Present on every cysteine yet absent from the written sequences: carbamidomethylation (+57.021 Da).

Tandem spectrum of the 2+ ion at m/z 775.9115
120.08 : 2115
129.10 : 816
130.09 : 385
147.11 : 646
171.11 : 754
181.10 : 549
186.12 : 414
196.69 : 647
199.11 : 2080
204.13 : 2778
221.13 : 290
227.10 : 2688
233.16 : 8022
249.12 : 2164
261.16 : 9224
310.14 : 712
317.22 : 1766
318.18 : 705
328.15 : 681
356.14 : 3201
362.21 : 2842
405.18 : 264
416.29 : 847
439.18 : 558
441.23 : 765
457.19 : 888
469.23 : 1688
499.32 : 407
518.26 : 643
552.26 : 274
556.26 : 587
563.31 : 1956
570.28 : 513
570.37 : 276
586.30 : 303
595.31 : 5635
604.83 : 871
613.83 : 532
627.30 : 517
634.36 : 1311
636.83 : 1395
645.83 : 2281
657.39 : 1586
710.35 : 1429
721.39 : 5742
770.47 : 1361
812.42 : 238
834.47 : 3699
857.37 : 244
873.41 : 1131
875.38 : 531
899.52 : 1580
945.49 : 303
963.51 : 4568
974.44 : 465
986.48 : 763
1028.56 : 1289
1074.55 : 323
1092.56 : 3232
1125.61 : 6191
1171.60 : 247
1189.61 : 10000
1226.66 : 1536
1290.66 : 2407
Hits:
* IFTPEEISAM(ox)VLGK, probability 0.99
Mods: oxidation on M10
Elemental formula: C70H115N15O22S
Calculated monoisotopic mass: 1549.8062 Da
Mass error: +1.5 ppm
Intensity explained: 89%
Protein's organism: Sordaria macrospora
Neutral mass: 1549.808 Da
Peak identities: [(129.10, "y(1)-H2O"), (130.09, "y(1)-NH3"), (147.11, "y(1)"), (171.11, "internal-LG"), (181.10, "internal-TP-H2O"), (186.12, "y(2)-H2O"), (199.11, "internal-TP"), (204.13, "y(2)"), (221.13, "internal-FT-CO"), (227.10, "internal-PE"), (233.16, "a(2)"), (249.12, "internal-FT"), (261.16, "b(2)"), (310.14, "internal-TPE-H2O"), (317.22, "y(3)"), (328.15, "internal-TPE"), (356.14, "internal-PEE"), (362.21, "b(3)"), (416.29, "y(4)"), (457.19, "internal-TPEE"), (469.23, "internal-PEEI"), (499.32, "y(5)-CH4SO"), (556.26, "internal-PEEIS"), (563.31, "y(11)-CH4SO^2+"), (586.30, "y(11)-H2O^2+"), (595.31, "y(11)^2+"), (613.83, "y(12)-CH4SO^2+"), (627.30, "internal-PEEISA"), (634.36, "y(6)"), (636.83, "y(12)-H2O^2+"), (645.83, "y(12)^2+"), (657.39, "y(7)-CH4SO"), (721.39, "y(7)"), (770.47, "y(8)-CH4SO"), (812.42, "b(7)-H2O"), (834.47, "y(8)"), (899.52, "y(9)-CH4SO"), (963.51, "y(9)"), (1028.56, "y(10)-CH4SO"), (1074.55, "y(10)-H2O"), (1092.56, "y(10)"), (1125.61, "y(11)-CH4SO"), (1171.60, "y(11)-H2O"), (1189.61, "y(11)"), (1226.66, "y(12)-CH4SO"), (1290.66, "y(12)")]

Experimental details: The sample under study is from Sordaria macrospora. The sample: strain: R19027 (wild type); genotype: wild type; genome: PRJNA391581; material: mycelium; time: 7 days; medium: BMM liquid medium; method: trypsin digestion, pH 8. Peptides were produced with trypsin as the protease.